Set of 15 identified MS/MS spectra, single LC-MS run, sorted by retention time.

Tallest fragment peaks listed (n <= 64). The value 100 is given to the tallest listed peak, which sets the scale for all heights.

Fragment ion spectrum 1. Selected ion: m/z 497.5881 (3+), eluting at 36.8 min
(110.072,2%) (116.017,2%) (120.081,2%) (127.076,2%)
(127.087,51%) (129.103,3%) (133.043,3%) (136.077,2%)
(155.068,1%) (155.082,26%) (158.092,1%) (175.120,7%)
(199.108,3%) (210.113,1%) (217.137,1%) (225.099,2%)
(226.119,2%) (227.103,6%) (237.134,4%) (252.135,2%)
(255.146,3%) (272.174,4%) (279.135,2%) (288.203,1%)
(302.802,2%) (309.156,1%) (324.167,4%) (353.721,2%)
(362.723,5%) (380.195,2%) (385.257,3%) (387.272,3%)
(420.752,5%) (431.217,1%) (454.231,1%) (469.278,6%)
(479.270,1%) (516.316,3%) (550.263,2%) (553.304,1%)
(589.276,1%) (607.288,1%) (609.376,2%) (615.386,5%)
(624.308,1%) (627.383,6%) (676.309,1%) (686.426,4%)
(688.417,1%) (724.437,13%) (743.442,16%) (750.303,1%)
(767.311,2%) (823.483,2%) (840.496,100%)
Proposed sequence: VHSPEGC[+57.0215]PEILPR (confidence 99%)
Mass error: +5.2 ppm; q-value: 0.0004; Order not fixed by the main ion series: V1-H2, P4-E5, E9-I10
Annotated peaks: imm. H (110.072); imm. C(cam) (133.043); y1-NH3 (158.092); y1 (175.120); b2 (237.134); y2-NH3 (255.146); y2 (272.174); b3 (324.167); y6-H2O 2+ (353.721); y6 2+ (362.723); y3 (385.257); b5 (550.263); b6-H2O (589.276); b6 (607.288); y5-H2O (609.376); y5 (627.383); y6 (724.437); b7 (767.311)
Apparently also in the isolation window: GPPGAVEVIR (2+), giving b2 (155.082); b3 (252.135); y2 (288.203); b4 (309.156); b5 (380.195); y3 (387.272); y4 (516.316); y5 (615.386); y6 (686.426); y7 (743.442); y8 (840.496)

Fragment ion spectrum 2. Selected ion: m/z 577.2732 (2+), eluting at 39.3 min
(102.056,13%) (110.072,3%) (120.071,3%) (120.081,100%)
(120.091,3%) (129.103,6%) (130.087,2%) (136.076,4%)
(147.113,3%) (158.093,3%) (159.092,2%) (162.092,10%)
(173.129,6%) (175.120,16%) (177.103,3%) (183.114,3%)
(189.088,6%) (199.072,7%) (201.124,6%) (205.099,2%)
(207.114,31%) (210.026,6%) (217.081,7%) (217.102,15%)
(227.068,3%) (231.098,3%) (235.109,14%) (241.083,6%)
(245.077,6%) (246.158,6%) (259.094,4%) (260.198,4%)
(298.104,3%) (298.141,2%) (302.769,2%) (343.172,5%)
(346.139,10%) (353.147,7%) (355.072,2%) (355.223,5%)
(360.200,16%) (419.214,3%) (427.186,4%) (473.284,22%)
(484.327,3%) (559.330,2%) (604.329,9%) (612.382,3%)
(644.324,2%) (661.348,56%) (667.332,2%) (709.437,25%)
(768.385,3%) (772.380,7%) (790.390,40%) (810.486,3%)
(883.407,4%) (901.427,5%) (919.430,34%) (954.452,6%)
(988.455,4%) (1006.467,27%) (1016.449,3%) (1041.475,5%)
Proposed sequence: FSEEGMINAR (confidence 99%)
Mass error: +7.4 ppm; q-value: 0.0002; Order not fixed by the main ion series: none
Annotated peaks: imm. E (102.056); imm. F (120.081); y1-NH3 (158.093); y1 (175.120); internal SE-CO (189.088); internal SE-H2O (199.072); a2 (207.114); internal SE (217.081); internal EE-CO (231.098); b2 (235.109); internal EE-H2O (241.083); y2 (246.158); internal EE (259.094); y3-NH3 (343.172); b3-H2O (346.139); y3 (360.200); y4 (473.284); y5 (604.329); y6-NH3 (644.324); y6 (661.348); y7-H2O (772.380); y7 (790.390); y8-H2O (901.427); y8 (919.430); y9-H2O (988.455); y9 (1006.467)
Apparently also in the isolation window: LSADTYEDLK (2+), giving y1 (147.113); b2 (201.124); y2 (260.198); y5 (667.332); y6 (768.385); y7 (883.407); y8 (954.452); y9 (1041.475)

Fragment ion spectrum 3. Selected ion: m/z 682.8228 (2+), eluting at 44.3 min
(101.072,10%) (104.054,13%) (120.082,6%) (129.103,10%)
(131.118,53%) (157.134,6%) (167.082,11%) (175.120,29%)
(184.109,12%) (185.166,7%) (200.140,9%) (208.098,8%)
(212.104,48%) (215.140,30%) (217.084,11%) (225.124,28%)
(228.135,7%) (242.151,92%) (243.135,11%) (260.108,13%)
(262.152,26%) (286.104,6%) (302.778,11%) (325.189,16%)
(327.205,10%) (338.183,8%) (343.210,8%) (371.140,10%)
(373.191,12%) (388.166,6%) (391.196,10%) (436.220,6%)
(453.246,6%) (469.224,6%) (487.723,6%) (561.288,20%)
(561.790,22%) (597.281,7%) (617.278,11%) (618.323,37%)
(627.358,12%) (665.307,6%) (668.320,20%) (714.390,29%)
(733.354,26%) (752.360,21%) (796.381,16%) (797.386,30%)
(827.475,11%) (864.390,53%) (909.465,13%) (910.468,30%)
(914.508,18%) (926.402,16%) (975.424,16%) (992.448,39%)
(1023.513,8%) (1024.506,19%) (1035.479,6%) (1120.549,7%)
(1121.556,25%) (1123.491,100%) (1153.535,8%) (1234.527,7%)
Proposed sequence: LQMQMDNLESR (confidence 99%)
Mass error: +6.3 ppm; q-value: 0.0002; Order not fixed by the main ion series: L1-Q2, N7-L8
Annotated peaks: imm. Q (101.072); imm. M (104.054); y1 (175.120); internal NL-CO (200.140); internal ES (217.084); b2-NH3 (225.124); internal NL (228.135); b2 (242.151); internal QM (260.108); y2 (262.152); b3 (373.191); internal QMQ (388.166); y3 (391.196); y8-H2O 2+ (487.723); y10-H2O 2+ (617.278); y5 (618.323); y6 (733.354); y7 (864.390); y8-NH3 (975.424); y8 (992.448); y9 (1123.491); y10-NH3 (1234.527)
Apparently also in the isolation window: LEPNLQAQMYR (2+), giving b2 (243.135); y2 (338.183); y3 (469.224); y4 (597.281); y5 (668.320); y6 (796.381); y7 (909.465); y8 (1023.513)

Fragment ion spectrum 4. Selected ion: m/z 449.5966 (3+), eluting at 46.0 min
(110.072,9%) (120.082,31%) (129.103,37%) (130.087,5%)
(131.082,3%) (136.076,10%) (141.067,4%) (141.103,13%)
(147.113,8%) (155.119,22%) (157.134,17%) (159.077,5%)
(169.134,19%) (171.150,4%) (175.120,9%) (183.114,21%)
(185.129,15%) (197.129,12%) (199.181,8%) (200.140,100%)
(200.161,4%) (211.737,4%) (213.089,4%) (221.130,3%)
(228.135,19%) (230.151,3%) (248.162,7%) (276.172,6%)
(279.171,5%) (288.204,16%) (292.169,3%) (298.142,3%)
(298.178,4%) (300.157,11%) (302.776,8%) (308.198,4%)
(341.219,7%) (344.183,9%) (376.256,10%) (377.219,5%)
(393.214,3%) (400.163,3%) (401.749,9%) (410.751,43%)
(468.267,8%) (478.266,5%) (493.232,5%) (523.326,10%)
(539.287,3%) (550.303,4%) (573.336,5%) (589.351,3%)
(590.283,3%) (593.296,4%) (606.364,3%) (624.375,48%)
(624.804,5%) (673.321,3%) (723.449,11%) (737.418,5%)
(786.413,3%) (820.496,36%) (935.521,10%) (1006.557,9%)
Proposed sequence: NIIADPVTFKTK (confidence 99%)
Mass error: +5.5 ppm; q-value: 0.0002; Order not fixed by the main ion series: N1-I2
Annotated peaks: imm. F (120.082); y1-H2O (129.103); y1-NH3 (130.087); y1 (147.113); internal IA-CO (157.134); internal PV-CO (169.134); internal IA (185.129); internal PV (197.129); a2 (200.140); internal DP (213.089); b2 (228.135); y2-H2O (230.151); y2 (248.162); internal FK (276.172); internal PVT (298.178); internal IAD (300.157); b3 (341.219); y3 (376.256); internal TFK (377.219); y7-H2O 2+ (401.749); y7 2+ (410.751); y8 2+ (468.267); internal TFKT (478.266); y4 (523.326); y5-H2O (606.364); y5 (624.375); y6 (723.449); y7 (820.496); y8 (935.521); y9 (1006.557)

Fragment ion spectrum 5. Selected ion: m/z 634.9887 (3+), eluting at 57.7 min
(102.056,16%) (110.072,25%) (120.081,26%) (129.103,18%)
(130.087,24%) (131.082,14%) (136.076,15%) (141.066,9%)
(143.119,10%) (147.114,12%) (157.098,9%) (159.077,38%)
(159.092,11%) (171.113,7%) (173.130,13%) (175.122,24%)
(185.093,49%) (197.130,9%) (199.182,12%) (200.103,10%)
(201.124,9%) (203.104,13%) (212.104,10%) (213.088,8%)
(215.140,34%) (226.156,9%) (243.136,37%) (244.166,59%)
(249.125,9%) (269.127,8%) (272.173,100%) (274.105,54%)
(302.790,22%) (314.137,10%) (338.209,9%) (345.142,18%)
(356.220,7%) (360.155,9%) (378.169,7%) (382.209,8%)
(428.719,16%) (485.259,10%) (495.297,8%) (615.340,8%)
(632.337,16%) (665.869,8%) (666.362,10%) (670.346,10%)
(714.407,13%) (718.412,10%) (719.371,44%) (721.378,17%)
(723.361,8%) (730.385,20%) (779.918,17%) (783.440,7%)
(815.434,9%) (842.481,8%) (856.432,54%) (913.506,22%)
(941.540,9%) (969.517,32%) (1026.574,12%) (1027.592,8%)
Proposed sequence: TGDAVETFILHSSSPSVR (confidence 90%)
Mass error: -2.1 ppm; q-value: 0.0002; Order not fixed by the main ion series: T1-G2, F8-I9, P15-V17
Annotated peaks: imm. E (102.056); imm. H (110.072); imm. F (120.081); a2 (131.082); b2-H2O (141.066); internal AV-CO (143.119); internal SP-CO (157.098); b2 (159.077); internal AV (171.113); y1 (175.122); internal SP (185.093); internal TF (249.125); b3 (274.105); b4 (345.142); internal ETF-H2O (360.155); internal ETF (378.169); y8 2+ (428.719); y9 2+ (485.259); y11 2+ (615.340); y6 (632.337); y12 2+ (665.869); y7 (719.371); y13-H2O 2+ (721.378); b14 2+ (723.361); y13 2+ (730.385); y14 2+ (779.918); y15 2+ (815.434); y8 (856.432); y9 (969.517)

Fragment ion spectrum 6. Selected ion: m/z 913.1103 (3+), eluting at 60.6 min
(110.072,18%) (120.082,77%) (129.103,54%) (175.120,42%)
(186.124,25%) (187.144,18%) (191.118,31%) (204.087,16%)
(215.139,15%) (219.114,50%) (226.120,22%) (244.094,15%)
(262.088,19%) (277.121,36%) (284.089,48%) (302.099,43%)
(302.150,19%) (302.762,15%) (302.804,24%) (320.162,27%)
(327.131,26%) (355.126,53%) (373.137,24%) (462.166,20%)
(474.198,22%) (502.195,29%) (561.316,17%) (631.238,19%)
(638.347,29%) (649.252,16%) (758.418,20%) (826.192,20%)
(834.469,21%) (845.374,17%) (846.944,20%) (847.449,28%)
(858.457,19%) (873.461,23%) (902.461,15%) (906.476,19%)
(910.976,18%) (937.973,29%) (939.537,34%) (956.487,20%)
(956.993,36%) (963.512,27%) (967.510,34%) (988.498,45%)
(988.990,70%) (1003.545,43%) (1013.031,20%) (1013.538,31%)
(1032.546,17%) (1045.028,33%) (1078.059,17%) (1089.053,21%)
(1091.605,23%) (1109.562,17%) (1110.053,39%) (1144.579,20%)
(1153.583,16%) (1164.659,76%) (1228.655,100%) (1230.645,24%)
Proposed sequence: EGDAFELTC[+57.0215]EATGKPQPVM[+15.9949]VTWVR (confidence 90%)
Mass error: +7.4 ppm; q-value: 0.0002; Order not fixed by the main ion series: E1-D3, C9-K14, P15-Q16, P17-V20, T21-V23
Annotated peaks: imm. F (120.082); y1 (175.120); internal GDA (244.094); b3-H2O (284.089); b3 (302.099); b4-H2O (355.126); b4 (373.137); internal TC[+57.0215]EA (462.166); b5-H2O (502.195); y4 (561.316); b6-H2O (631.238); b6 (649.252); b8-H2O (845.374); y16 2+ (937.973); y17 2+ (988.498); y8 (1003.545); y18 2+ (1045.028); y19 2+ (1109.562); y10-CH4SO (1164.659); y10 (1228.655)

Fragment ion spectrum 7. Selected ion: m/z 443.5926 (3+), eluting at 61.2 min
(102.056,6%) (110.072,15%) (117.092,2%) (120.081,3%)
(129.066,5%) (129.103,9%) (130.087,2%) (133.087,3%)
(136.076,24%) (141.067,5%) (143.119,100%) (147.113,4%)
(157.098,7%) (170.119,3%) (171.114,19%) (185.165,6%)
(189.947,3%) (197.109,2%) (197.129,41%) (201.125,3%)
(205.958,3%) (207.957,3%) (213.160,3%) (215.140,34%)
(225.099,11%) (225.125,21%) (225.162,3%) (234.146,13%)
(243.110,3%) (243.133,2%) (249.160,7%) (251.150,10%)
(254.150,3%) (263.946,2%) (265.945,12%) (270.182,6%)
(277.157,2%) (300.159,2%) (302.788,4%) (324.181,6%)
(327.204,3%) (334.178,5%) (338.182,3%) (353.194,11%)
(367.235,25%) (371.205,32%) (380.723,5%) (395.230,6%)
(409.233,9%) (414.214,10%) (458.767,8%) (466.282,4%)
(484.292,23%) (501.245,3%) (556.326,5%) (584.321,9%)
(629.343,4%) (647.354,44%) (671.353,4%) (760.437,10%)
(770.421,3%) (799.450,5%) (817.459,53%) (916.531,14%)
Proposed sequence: ELGIVGLYLHSK (confidence 99%)
Mass error: +4.5 ppm; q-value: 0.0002; Order not fixed by the main ion series: E1-L2
Annotated peaks: a1 (102.056); imm. H (110.072); y1-H2O (129.103); y1-NH3 (130.087); imm. Y (136.076); internal LG-CO (143.119); y1 (147.113); internal VG (157.098); internal LG (171.114); internal IV-CO (185.165); internal IV (213.160); a2 (215.140); internal HS (225.099); b2-H2O (225.125); y2 (234.146); b2 (243.133); internal LY-CO (249.160); internal LH (251.150); internal GIV (270.182); internal LY (277.157); b3 (300.159); y5 2+ (324.181); internal GIVG (327.204); internal GLY (334.178); internal LHS (338.182); y3-H2O (353.194); y3 (371.205); y6 2+ (380.723); b4-H2O (395.230); y7 2+ (409.233); internal YLH (414.214); y8 2+ (458.767); y4-H2O (466.282); y4 (484.292); internal YLHS (501.245); y5-H2O (629.343); y5 (647.354); y6 (760.437); y7-H2O (799.450); y7 (817.459); y8 (916.531)

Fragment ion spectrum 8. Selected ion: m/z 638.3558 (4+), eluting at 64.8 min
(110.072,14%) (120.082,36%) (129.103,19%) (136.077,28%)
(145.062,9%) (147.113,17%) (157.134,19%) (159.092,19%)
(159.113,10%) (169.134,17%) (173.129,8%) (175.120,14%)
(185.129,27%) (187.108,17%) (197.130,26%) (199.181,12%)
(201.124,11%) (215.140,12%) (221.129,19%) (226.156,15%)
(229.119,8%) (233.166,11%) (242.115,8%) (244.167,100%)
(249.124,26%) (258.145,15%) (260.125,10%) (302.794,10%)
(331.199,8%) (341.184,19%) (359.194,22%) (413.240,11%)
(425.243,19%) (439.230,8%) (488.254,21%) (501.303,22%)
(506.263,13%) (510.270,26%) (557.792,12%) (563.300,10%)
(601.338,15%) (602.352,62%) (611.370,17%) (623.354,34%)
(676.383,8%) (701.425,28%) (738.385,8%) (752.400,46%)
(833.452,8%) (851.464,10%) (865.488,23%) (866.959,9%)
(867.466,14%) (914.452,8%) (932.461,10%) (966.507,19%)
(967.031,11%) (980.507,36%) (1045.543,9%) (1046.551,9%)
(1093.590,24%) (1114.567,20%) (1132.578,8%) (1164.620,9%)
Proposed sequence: SGLTFLPTLSHHTSALSVVTSAVPK (confidence 90%)
Mass error: +3.4 ppm; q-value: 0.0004; Order not fixed by the main ion series: S1-G2, L6-V18, S21-V23
Annotated peaks: imm. H (110.072); imm. F (120.082); y1-H2O (129.103); b2 (145.062); y1 (147.113); y2-H2O (226.156); internal TSA-H2O (242.115); y2 (244.167); b3 (258.145); internal TSA (260.125); a4 (331.199); b4-H2O (341.184); b4 (359.194); internal TLSH (439.230); b5-H2O (488.254); y5 (501.303); b5 (506.263); b6-H2O (601.338); y6 (602.352); y7 (701.425); b17-H2O 2+ (866.959); b17-H2O 2+ isotope (867.466)

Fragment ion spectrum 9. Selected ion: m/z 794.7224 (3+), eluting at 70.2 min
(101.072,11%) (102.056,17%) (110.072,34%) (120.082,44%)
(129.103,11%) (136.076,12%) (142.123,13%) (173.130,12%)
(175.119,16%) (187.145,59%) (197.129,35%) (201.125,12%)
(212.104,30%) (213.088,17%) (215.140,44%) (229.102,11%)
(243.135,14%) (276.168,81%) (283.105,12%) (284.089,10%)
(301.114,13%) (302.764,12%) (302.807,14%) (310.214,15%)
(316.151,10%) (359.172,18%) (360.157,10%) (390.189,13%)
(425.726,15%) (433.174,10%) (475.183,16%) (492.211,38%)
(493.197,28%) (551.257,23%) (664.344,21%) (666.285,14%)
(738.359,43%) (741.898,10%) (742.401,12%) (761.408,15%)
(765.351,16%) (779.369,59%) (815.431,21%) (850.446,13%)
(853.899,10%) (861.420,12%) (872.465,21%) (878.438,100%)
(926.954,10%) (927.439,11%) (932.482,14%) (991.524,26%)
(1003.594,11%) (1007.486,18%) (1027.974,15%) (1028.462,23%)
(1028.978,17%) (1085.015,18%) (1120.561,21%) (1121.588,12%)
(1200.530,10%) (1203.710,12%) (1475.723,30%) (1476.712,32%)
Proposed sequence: ITLSDFTEPEELMDKELDTR (confidence 90%)
Mass error: +6.1 ppm; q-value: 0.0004; Order not fixed by the main ion series: I1-T2, S4-E8, P9-E11, M13-D14, K15-D18
Annotated peaks: imm. E (102.056); imm. F (120.082); y1 (175.119); a2 (187.145); b2-H2O (197.129); b2 (215.140); y2 (276.168); b3-H2O (310.214); internal LSD (316.151); internal DFTE (493.197); y12 2+ (738.359); y6 (761.408); y8 (1007.486); y17 2+ (1027.974); y9 (1120.561); y12 (1475.723)

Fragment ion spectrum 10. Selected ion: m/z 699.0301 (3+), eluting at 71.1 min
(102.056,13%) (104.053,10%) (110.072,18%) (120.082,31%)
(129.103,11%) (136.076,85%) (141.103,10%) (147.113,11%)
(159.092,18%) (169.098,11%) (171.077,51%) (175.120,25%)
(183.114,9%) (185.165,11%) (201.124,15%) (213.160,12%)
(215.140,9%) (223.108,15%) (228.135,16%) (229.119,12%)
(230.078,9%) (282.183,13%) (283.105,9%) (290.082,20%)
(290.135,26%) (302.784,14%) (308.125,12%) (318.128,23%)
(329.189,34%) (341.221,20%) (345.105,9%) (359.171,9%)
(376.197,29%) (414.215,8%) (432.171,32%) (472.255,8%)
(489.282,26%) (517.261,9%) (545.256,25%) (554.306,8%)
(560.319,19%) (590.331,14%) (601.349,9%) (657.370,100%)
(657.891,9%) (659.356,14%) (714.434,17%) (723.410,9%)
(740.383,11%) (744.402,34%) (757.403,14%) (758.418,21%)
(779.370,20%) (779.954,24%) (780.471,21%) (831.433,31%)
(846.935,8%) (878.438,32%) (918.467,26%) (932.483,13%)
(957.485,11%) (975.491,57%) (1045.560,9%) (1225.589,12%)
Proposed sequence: MWNLIVLSYGSSSPALSNR (confidence 99%)
Mass error: +5.6 ppm; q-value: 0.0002; Order not fixed by the main ion series: M1-W2, I5-V6, S8-Y9, S17-N18
Annotated peaks: imm. M (104.053); imm. Y (136.076); internal PA-CO (141.103); imm. W (159.092); internal PA (169.098); y1 (175.120); internal LS-H2O (183.114); internal IV-CO (185.165); internal LS (201.124); internal IV (213.160); internal NL (228.135); internal PAL (282.183); a2 (290.135); internal SYG (308.125); b2 (318.128); y6 2+ (329.189); internal NLI (341.221); y3-NH3 (359.171); y3 (376.197); internal WNL (414.215); b3 (432.171); y4-NH3 (472.255); y4 (489.282); a4 (517.261); b4 (545.256); y5 (560.319); y6 (657.370); b6-NH3 (740.383); y7 (744.402); b6 (757.403); y8 (831.433); y9 (918.467); y10-H2O (957.485); y10 (975.491); y12 (1225.589)

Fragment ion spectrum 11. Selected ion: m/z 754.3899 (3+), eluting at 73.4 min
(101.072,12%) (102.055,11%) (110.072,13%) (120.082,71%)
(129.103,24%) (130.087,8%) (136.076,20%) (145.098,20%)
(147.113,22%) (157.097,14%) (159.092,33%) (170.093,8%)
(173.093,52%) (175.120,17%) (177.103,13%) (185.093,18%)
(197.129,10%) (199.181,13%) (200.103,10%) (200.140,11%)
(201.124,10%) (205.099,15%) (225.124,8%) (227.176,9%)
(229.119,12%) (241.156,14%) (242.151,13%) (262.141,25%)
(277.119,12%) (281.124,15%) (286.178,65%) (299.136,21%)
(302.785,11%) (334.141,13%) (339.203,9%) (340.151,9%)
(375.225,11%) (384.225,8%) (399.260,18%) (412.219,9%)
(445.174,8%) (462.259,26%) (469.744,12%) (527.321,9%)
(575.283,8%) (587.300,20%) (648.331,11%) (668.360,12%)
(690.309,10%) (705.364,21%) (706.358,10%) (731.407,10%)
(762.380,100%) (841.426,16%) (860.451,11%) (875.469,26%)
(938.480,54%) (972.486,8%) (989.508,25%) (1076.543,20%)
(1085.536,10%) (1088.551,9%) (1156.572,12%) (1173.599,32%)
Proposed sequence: TALLQGFELDPSNLGGWSLDK (confidence 99%)
Mass error: +4.6 ppm; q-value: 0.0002; Order not fixed by the main ion series: T1-A2, G6-F7, L9-D10
Annotated peaks: imm. Q (101.072); imm. E (102.055); imm. F (120.082); y1-H2O (129.103); y1-NH3 (130.087); a2 (145.098); y1 (147.113); internal PS-CO (157.097); imm. W (159.092); b2 (173.093); internal GF-CO (177.103); internal PS (185.093); internal LL-CO (199.181); internal SL (201.124); internal GF (205.099); internal LL (227.176); internal LD (229.119); internal LQ (242.151); y2 (262.141); internal FE (277.119); internal PSN-H2O (281.124); b3 (286.178); internal PSN (299.136); internal GFE (334.141); y3 (375.225); b4 (399.260); internal PSNL (412.219); y4 (462.259); b5 (527.321); y11 2+ (587.300); y5 (648.331); y6 (705.364); b7 (731.407); y7 (762.380); b8 (860.451); y8 (875.469); y9-NH3 (972.486); y9 (989.508); y10 (1076.543); b10 (1088.551); y11-NH3 (1156.572); y11 (1173.599)

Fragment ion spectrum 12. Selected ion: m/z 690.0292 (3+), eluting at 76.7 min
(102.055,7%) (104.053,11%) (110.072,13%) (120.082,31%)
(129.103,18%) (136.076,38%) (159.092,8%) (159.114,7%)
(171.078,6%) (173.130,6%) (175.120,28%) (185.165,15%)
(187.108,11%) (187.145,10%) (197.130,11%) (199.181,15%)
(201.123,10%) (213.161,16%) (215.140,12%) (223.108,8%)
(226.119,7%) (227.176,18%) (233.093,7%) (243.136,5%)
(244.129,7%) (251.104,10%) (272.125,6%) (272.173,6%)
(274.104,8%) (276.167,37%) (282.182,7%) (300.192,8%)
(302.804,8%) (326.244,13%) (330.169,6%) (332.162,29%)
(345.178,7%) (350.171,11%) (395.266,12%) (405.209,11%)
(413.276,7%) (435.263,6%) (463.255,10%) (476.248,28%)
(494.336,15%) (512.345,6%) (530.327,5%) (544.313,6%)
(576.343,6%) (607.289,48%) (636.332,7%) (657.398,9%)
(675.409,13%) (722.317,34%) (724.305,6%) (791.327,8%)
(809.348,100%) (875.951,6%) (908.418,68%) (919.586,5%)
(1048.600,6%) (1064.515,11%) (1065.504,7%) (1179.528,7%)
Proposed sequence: YSVLLVLTDGVVSDMAETR (confidence 99%)
Mass error: +4.8 ppm; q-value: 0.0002; Order not fixed by the main ion series: Y1-S2, L7-T8, G10-V11
Annotated peaks: imm. E (102.055); imm. M (104.053); imm. Y (136.076); internal SV-CO (159.114); y1 (175.120); internal VL-CO (185.165); internal SV (187.108); internal LT-CO (187.145); internal LT-H2O (197.130); internal LL-CO (199.181); internal VL (213.161); internal LT (215.140); a2 (223.108); internal LL (227.176); b2-H2O (233.093); b2 (251.104); internal DGV (272.125); internal TDG (274.104); y2 (276.167); internal SVL-H2O (282.182); internal SVL (300.192); internal VLL (326.244); internal LTD (330.169); b3-H2O (332.162); b3 (350.171); y3 (405.209); internal SVLL (413.276); a4 (435.263); b4 (463.255); y4 (476.248); b5 (576.343); y5 (607.289); b6-H2O (657.398); b6 (675.409); y6 (722.317); y7-H2O (791.327); y7 (809.348); y8 (908.418); y10 (1064.515); y11 (1179.528)

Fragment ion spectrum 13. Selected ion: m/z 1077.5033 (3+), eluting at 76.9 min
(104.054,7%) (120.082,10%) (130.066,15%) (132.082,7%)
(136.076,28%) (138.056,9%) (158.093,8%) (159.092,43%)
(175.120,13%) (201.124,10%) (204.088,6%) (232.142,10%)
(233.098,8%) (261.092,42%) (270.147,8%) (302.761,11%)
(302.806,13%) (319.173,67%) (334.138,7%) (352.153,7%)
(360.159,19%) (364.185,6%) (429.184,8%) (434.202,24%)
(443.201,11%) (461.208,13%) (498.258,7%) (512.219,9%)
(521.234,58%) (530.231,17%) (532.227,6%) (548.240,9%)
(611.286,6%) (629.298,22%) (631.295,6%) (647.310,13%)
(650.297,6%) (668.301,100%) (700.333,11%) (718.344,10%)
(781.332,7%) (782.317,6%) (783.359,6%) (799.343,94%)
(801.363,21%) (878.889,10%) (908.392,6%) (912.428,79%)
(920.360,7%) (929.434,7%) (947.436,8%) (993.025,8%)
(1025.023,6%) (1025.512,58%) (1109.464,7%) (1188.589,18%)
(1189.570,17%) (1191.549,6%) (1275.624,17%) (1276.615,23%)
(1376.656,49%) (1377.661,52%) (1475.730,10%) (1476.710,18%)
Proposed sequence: MEVTSVATQGGYGSSNWVTSYLLMFSDSGR (confidence 99%)
Mass error: +5.7 ppm; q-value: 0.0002; Order not fixed by the main ion series: M1-E2, T8-W17
Annotated peaks: imm. M (104.054); imm. F (120.082); imm. Y (136.076); y1-NH3 (158.093); imm. W (159.092); y1 (175.120); internal VT (201.124); y2 (232.142); a2 (233.098); b2 (261.092); y3 (319.173); internal TSY (352.153); b3 (360.159); internal SYL (364.185); y4 (434.202); b4-H2O (443.201); b4 (461.208); y5 (521.234); b5-H2O (530.231); b5 (548.240); b6-H2O (629.298); b6 (647.310); y6-H2O (650.297); y6 (668.301); b7-H2O (700.333); b7 (718.344); y7-H2O (781.332); y7-NH3 (782.317); y7 (799.343); y8 (912.428); b9-H2O (929.434); y9 (1025.512); y10 (1188.589); y11 (1275.624); y12 (1376.656); y12 isotope (1377.661); y13 (1475.730); y28-H2O 2+ (1476.710)

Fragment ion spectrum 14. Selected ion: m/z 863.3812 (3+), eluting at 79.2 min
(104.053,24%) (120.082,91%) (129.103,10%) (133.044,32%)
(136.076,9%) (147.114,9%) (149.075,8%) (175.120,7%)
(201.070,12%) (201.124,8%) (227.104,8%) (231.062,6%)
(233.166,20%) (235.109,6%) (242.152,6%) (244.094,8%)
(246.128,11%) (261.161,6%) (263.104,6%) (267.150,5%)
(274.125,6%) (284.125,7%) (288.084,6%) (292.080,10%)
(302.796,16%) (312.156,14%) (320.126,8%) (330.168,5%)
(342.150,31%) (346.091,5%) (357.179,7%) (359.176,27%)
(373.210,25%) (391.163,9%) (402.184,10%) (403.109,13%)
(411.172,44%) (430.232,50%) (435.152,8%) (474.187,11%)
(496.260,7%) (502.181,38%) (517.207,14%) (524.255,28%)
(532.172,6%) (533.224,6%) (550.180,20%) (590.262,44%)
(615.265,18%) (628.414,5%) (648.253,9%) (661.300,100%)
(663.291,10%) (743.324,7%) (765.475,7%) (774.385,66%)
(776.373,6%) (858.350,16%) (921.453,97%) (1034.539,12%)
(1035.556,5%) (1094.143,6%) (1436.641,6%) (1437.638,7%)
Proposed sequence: [-17.0265]-QVMC[+57.0215]LQDFFGDDDIFIAC[+57.0215]GPEK (confidence 99%)
Mass error: +5.7 ppm; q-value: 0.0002; Order not fixed by the main ion series: Q1-M3, G10-D13, P20-E21
Annotated peaks: imm. M (104.053); imm. F (120.082); y1-H2O (129.103); imm. C(cam) (133.044); y1 (147.114); internal PE (227.104); internal DD (231.062); internal IF-CO (233.166); internal DF-CO (235.109); internal LQ (242.152); internal QD (244.094); internal C[+57.0215]L-CO (246.128); internal IF (261.161); internal DF (263.104); internal C[+57.0215]L (274.125); internal GPE (284.125); internal GDD (288.084); internal MC[+57.0215] (292.080); internal FGD (320.126); b3 (342.150); internal DDD (346.091); internal LQD (357.179); y3 (373.210); internal QDF (391.163); internal C[+57.0215]LQ (402.184); internal GDDD (403.109); y4 (430.232); internal FGDD (435.152); a4 (474.187); b4 (502.181); internal C[+57.0215]LQD (517.207); internal MC[+57.0215]LQ (533.224); y5 (590.262); b5 (615.265); y6 (661.300); b6 (743.324); y7 (774.385); b7 (858.350); y8 (921.453); y9 (1034.539); y13 (1436.641); y13 isotope (1437.638)

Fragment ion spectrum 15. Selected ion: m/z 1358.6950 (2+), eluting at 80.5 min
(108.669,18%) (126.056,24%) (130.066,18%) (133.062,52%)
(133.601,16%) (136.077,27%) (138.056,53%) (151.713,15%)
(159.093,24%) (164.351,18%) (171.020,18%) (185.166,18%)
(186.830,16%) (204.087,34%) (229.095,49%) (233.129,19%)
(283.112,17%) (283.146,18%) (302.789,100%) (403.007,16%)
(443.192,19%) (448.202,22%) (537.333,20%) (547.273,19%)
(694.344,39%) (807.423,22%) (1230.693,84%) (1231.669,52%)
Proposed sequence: NNIDVFYFSC[+57.0215]LIPLNVLFVEDGK (confidence 90%)
Mass error: +5.0 ppm; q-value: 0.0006; Order not fixed by the main ion series: I3-I12, P13-V16, E20-K23
Annotated peaks: imm. Y (136.077); b2 (229.095); y4 (448.202); y5 (547.273); y6 (694.344); y7 (807.423); y11 (1230.693)

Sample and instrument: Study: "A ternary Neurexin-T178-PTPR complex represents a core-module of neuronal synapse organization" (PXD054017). The study's record names Mus musculus and Rattus norvegicus. The digest was prepared with trypsin. The data were collected using HCD fragmentation.